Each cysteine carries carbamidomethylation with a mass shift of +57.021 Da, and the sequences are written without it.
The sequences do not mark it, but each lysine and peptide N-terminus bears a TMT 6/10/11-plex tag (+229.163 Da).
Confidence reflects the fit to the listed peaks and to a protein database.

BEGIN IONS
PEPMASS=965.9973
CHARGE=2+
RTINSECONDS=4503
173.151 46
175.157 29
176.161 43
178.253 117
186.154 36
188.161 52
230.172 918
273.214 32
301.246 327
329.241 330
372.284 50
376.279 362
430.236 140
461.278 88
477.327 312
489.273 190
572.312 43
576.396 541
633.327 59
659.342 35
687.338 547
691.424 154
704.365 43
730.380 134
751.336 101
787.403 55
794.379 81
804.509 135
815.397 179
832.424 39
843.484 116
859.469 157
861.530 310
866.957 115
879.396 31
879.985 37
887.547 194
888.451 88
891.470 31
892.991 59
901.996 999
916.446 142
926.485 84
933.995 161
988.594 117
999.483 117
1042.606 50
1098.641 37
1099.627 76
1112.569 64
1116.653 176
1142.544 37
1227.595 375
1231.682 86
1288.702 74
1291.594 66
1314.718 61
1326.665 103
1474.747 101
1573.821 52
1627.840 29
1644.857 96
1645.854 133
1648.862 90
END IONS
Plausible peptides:
#1 VCM[Oxidation]DQTM[Oxidation]LDVTK: near certain, 99%
Mods: oxidation on M3 and oxidation on M7
Formula: C74[13C]8H141N17[15N]2O27S3
Calculated monoisotopic mass: 1929.9616 Da
Error: +9.6 ppm
Matched intensity: 54%
Protein match: Alanine racemase (Dhaf_1342, B8G280)
Position in protein: 308-319
Residues the ladder does not order: M3-D4, T6-M7
Matched peaks:
| m/z | ion |
|---|---|
| 230.172 | cleaved tag |
| 301.246 | a1 |
| 329.241 | b1 |
| 376.279 | y1 |
| 461.278 | a2 |
| 477.327 | y2 |
| 489.273 | b2 |
| 572.312 | b3-CH4SO |
| 576.396 | y3 |
| 687.338 | b4-CH4SO |
| 691.424 | y4 |
| 751.336 | b4 |
| 804.509 | y5 |
| 815.397 | b5-CH4SO |
| 879.396 | b5 |
| 887.547 | y6-CH4SO |
| 916.446 | b6-CH4SO |
| 933.995 | precursor-CH4SO++ |
| 988.594 | y7-CH4SO |
| 1116.653 | y8-CH4SO |
| 1231.682 | y9-CH4SO |
| 1291.594 | b9-CH4SO |

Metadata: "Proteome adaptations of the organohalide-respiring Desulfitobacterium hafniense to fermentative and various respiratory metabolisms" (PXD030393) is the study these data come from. The sample was taken from Desulfitobacterium hafniense DCB-2. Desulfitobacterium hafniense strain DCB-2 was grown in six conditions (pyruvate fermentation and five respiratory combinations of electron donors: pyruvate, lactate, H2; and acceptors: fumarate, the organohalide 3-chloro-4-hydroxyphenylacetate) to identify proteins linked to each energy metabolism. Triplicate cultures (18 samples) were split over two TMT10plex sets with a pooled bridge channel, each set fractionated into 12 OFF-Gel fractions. Conditions of this sample: strain: DCB-2; material: cells; extract: OFF-Gel peptide fraction; fraction: 01. The digesting enzyme was trypsin. The measurements used Orbitrap Fusion Lumos as the mass spectrometer and HCD for fragmentation.